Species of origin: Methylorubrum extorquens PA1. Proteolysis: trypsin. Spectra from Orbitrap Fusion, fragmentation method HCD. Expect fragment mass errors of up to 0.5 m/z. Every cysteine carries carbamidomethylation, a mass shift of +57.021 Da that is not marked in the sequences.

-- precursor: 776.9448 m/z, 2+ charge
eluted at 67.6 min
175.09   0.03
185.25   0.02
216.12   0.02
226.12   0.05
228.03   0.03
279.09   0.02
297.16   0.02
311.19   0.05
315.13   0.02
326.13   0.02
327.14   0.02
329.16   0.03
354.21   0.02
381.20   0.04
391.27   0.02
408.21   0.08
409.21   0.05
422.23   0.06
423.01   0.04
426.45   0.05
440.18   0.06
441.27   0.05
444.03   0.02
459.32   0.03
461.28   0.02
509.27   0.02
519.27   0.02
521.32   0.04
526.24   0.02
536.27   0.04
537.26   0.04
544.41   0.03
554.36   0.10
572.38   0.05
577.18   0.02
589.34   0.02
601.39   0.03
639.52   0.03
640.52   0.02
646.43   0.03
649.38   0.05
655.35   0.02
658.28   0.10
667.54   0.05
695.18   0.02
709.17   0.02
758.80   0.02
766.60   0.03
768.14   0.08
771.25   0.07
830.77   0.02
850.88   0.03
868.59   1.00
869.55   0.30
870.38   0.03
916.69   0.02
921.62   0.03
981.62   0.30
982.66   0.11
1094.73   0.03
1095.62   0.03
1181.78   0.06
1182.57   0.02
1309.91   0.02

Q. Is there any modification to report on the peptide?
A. No, none.

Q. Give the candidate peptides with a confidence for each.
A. GSVQSIIPLGGQGALR
Confidence: 0.99

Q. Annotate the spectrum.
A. 868.59 = y9; 869.55 = y9 iso1; 981.62 = y10; 982.66 = y10 iso1; 658.28 = y7; 554.36 = b6-H2O; 768.14 = precursor-H2O²⁺; 1181.78 = y12; 572.38 = b6; 226.12 = b3-H2O; 667.54 = b7-H2O; 175.09 = y1; 1094.73 = y11; 601.39 = y6; 459.32 = b5; 1095.62 = y11 iso1; 1309.91 = y13; 354.21 = b4-H2O; 216.12 = a3

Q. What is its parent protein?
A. Peptidase S41 (BK022_26465, A0A1S1NZK6), residues 327 to 342.

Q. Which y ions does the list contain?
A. y1, y6, y7, y9, y10, y11, y12 and y13.